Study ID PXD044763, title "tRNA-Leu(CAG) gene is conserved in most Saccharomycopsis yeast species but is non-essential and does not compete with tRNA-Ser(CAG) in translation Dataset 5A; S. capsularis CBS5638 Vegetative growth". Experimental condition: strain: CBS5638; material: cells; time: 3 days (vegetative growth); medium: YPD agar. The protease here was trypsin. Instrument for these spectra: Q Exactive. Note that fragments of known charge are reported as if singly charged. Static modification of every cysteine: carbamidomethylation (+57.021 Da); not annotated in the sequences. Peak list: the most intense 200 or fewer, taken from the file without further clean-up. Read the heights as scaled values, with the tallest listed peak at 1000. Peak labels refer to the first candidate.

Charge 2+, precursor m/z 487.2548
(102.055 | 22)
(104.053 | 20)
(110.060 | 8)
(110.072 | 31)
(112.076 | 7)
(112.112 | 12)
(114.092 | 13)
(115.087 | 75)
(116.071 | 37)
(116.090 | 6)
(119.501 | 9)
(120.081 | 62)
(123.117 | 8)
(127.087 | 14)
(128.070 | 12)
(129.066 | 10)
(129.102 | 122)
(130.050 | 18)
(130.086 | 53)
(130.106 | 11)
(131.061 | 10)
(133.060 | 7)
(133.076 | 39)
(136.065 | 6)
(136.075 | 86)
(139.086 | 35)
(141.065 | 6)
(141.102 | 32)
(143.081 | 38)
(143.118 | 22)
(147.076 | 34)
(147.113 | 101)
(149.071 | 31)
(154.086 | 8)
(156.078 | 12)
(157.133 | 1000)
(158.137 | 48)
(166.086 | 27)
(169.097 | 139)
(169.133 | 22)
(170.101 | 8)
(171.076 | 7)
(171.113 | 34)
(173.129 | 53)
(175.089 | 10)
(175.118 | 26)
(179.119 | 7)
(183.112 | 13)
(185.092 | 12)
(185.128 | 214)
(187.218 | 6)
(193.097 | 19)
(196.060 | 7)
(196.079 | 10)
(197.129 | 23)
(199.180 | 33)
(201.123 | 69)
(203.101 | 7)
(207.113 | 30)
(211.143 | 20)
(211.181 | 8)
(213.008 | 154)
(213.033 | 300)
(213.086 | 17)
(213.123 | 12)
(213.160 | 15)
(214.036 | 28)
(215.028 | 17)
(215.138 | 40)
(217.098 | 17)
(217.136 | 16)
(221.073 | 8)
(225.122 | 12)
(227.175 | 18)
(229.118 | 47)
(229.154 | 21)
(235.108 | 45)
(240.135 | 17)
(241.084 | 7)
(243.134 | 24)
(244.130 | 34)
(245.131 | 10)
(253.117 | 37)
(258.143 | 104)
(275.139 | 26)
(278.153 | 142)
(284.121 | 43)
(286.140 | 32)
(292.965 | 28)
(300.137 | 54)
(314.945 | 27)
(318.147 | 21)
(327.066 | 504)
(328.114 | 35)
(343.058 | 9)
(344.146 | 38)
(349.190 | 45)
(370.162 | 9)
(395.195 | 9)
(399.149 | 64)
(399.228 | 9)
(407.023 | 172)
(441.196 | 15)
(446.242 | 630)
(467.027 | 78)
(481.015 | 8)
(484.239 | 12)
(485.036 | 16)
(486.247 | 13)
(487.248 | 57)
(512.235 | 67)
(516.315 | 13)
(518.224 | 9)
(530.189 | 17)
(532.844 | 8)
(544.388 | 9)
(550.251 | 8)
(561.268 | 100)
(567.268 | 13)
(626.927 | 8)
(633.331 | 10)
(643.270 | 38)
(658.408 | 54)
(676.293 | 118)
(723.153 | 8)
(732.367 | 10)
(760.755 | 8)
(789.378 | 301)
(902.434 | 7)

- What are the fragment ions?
  y(1) (147.113), y(2) (278.153), y(3) (349.190), y(4) (446.242), y(5) (561.268), y(6) (676.293), y(7) (789.378), y(7)++ (395.195), b(2) (185.128), y(1)-H2O (129.102), y(1)-NH3 (130.086), a(2) (157.133), internal PA-CO (141.102), internal PA (169.097), internal DP-CO (185.092), internal IL-CO (199.180), internal LD-CO (201.123), internal DP (213.086), internal IL (227.175), internal LD (229.118), internal PAM (300.137), internal DDP (328.114), internal LDD (344.146), internal DDPA (399.149), internal LDDP (441.196), imm(M) (104.053), y(1)-H2O iso1 (130.106), a(2) iso1 (158.137), internal PA iso1 (170.101)

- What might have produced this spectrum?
  AILDDPAMK
Assignment confidence: 99%

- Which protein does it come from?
  protein-serine/threonine phosphatase (DASC09_034990, A0AAV5QN60, Saccharomycopsis crataegensis), residues 157 to 165.

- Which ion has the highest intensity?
  The m/z 157.133 peak is a(2), meaning the first 2 residues (AI), charge 1+, minus CO.

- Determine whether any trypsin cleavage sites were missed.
  Count: 0.

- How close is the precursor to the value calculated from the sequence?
  The calculated m/z comes out at 487.2548, for an error of 0.0 ppm.